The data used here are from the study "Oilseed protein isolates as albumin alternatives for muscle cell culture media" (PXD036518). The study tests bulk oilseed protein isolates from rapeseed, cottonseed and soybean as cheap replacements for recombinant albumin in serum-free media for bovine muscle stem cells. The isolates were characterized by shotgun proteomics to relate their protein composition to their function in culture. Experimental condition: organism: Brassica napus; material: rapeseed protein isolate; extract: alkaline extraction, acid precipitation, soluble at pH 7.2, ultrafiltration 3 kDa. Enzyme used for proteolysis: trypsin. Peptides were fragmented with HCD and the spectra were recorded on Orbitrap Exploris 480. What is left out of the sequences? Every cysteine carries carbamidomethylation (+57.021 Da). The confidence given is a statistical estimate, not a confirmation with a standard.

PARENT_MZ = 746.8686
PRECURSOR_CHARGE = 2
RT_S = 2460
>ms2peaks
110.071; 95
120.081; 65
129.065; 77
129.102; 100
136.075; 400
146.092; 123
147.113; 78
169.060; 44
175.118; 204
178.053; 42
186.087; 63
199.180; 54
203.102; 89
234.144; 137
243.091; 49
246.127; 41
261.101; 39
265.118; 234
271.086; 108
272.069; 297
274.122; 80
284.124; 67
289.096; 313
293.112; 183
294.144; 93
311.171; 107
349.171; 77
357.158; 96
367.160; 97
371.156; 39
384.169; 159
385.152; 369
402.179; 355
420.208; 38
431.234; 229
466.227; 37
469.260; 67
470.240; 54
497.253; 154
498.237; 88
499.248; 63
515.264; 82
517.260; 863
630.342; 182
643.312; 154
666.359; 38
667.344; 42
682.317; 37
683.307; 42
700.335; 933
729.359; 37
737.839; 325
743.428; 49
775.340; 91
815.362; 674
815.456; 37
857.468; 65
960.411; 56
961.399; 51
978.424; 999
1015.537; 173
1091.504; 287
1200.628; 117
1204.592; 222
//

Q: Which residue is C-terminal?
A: That is lysine (K).

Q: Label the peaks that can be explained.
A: 147.11 [y1] | 234.14 [y2] | 349.17 [y3] | 420.21 [y4] | 517.26 [y5] | 630.34 [y6] | 743.43 [y7] | 857.47 [y8] | 1015.54 [y10] | 1200.63 [y12] | 293.11 [b2] | 129.10 [y1-H2O] | 499.25 [y5-H2O] | 265.12 [a2] | 284.12 [internal PAD] | 371.16 [internal PADS] | 136.08 [imm Y]

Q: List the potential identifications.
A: YEGQGTNLLPADSK
How sure: 99%
Could also be: none
Probably co-isolated: QCLIYDGPDANAR, charge 2, m/z 746.85; its peaks: 175.12 [y1] | 289.10 [b2] | 402.18 [b3] | 431.23 [y4] | 515.26 [b4] | 643.31 [y6] | 700.34 [y7] | 815.36 [y8] | 978.42 [y9] | 1091.50 [y10] | 1204.59 [y11]